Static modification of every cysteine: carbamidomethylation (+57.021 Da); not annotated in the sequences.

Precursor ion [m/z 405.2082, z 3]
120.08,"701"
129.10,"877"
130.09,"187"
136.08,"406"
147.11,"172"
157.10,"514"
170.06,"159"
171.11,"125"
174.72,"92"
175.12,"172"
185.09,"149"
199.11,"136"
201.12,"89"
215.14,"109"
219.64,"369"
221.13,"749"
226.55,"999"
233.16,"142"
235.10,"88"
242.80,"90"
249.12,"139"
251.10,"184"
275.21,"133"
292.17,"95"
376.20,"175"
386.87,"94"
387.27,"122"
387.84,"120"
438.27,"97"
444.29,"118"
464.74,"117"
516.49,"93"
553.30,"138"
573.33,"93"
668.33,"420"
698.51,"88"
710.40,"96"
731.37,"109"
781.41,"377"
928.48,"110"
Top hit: SPTFLDDYKK (confidence 99%)
PTMs: none
Elemental formula: C56H84N12O18
Calculated mass: 1212.6027 Da
Cleavages seen: 9 of 9
Order not shown by the fragments: none
What each peak is:
120.08,"701" imm. F
129.10,"877" y1-H2O
130.09,"187" y1-NH3
136.08,"406" imm. Y
147.11,"172" y1
157.10,"514" a2
170.06,"159" n/a
171.11,"125" internal PT-CO
174.72,"92" n/a
175.12,"172" n/a
185.09,"149" b2
199.11,"136" internal PT
201.12,"89" n/a
215.14,"109" n/a
219.64,"369" y3^2
221.13,"749" internal TF-CO
226.55,"999" n/a
233.16,"142" n/a
235.10,"88" n/a
242.80,"90" n/a
249.12,"139" internal TF
251.10,"184" n/a
275.21,"133" y2
292.17,"95" internal YK
376.20,"175" y9^3
386.87,"94" n/a
387.27,"122" n/a
387.84,"120" n/a
438.27,"97" y3
444.29,"118" n/a
464.74,"117" y7^2
516.49,"93" n/a
553.30,"138" y4
573.33,"93" n/a
668.33,"420" y5
698.51,"88" n/a
710.40,"96" n/a
731.37,"109" n/a
781.41,"377" y6
928.48,"110" y7

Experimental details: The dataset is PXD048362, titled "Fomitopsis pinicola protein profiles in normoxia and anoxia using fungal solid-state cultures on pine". Derived from Fomitopsis pinicola. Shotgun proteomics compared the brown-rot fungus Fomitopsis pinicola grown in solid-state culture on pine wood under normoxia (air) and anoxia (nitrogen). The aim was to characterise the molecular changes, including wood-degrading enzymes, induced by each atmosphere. enzyme=trypsin. The instrument was Orbitrap Exploris 480.